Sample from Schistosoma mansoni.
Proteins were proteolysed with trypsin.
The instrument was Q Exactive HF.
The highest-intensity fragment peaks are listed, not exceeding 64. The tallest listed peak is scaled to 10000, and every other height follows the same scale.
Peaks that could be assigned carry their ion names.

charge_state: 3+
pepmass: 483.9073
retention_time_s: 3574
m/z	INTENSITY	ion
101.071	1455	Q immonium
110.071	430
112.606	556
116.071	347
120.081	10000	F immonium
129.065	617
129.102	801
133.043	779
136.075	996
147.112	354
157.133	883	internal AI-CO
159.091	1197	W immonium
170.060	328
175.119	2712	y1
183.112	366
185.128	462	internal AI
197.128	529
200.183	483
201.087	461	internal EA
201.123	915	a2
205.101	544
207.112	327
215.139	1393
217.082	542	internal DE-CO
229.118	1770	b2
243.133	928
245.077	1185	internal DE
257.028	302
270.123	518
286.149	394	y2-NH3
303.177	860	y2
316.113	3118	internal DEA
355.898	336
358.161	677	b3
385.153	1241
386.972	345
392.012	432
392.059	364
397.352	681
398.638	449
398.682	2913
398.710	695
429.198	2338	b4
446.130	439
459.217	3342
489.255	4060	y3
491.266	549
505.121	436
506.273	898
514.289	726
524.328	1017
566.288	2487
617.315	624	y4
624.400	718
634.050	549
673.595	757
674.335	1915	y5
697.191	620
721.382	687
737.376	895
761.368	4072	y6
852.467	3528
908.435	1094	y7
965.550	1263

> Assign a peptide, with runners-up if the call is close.
LDEAIFSGQWQR
Chance of being right: 0.99

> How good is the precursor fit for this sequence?
Against the calculated m/z of 483.9089, the error is -3.3 ppm.